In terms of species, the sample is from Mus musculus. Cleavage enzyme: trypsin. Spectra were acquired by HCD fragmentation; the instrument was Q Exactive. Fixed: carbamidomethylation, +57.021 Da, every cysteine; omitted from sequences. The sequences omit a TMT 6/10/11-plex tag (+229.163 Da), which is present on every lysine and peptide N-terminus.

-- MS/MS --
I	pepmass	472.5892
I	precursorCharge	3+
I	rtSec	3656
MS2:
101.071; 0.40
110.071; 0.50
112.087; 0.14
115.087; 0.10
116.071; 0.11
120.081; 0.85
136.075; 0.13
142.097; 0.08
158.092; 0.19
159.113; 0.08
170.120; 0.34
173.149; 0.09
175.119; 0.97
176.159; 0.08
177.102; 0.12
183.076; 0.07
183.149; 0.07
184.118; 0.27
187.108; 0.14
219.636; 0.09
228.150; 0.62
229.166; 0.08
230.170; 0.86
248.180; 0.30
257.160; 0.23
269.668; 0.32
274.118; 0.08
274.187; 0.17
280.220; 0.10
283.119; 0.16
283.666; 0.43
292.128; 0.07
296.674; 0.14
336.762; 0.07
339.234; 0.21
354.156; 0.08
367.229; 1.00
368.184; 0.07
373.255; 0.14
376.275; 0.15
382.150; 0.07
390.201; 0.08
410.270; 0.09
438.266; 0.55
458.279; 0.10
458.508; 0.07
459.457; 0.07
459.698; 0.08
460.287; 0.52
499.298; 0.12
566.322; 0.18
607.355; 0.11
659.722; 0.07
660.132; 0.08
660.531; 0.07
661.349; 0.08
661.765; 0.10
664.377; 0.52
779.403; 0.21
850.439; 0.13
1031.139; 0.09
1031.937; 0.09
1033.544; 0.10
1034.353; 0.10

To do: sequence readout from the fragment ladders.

The precursor at m/z 472.5892 with charge 3+ has a neutral mass of 1414.746 Da.

From a start of water plus a proton (19.018), the y ions read from the C-terminal end:
y1 175.119: +156.101 = R
y2 274.187: +99.068 = V
y3 373.255: +99.068 = V
y4 460.287: +87.032 = S
y5 607.355: +147.068 = F
y6 664.377: +57.022 = G
y7 779.403: +115.026 = a mass that would fit D
y8 850.439: +71.036 = A
Step from the final y ion to the whole peptide (MH+): 565.31 = an open gap

With a proton (1.007) as the starting point, the b ladder from the N-terminus reads:
b1 367.229: +366.222 = H with the terminal +229.16
b2 438.266: +71.037 = A
b3 566.322: +128.056 = Q

Reading, N- to C-terminus: HAQA[gap 115.026]GFSVVR (unresolved stretches are given as masses).

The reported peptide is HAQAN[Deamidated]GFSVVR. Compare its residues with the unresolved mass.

Gap 115.026 -> N[Deamidated] (115.027)
The peptide's calculated mass is 1414.752 Da.

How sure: confident
Matched peaks: 101.07 imm. Q, 110.07 imm. H, 112.09 imm. R-NH3, 120.08 imm. F, 158.09 y1-NH3, 159.11 int. SV-CO, 175.12 y1, 184.12 b1++, 187.11 int. SV, 219.64 b2++, 230.17 whole tag, 257.16 y2-NH3, 274.12 int. GFS-H2O, 274.19 y2, 283.67 b3++, 292.13 int. GFS, 339.23 a1, 367.23 b1, 368.18 b5-NH3++, 373.26 y3, 410.27 a2, 438.27 b2, 460.29 y4, 566.32 b3, 607.36 y5, 664.38 y6, 779.40 y7, 850.44 y8